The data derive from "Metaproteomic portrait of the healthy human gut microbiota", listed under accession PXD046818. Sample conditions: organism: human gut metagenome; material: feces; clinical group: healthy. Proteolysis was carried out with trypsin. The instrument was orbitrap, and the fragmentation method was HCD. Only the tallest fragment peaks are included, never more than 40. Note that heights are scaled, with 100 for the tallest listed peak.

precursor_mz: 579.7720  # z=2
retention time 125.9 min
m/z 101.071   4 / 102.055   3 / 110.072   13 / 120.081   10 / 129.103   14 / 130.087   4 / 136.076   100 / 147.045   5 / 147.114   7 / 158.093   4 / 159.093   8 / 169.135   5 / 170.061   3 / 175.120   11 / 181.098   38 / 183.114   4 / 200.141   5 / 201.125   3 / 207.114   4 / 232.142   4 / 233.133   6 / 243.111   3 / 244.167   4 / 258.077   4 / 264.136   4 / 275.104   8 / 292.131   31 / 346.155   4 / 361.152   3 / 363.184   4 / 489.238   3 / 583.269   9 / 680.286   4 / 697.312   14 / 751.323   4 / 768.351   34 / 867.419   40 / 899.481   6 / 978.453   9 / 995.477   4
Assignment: YQVANGYMGR (confidence 0.99)
PTMs: none; Share of listed intensity explained: 66%; Precursor neutral mass: 1157.529 Da
Fragment annotation: 175.120: y1; 232.142: y2; 363.184: y3; 583.269: y5; 697.312: y6; 768.351: y7; 867.419: y8; 995.477: y9; 292.131: b2; 158.093: y1-NH3; 346.155: y3-NH3; 680.286: y6-NH3; 751.323: y7-NH3; 978.453: y9-NH3; 275.104: b2-NH3; 264.136: a2; 243.111: int ANG; 101.071: Q immonium; 136.076: Y immonium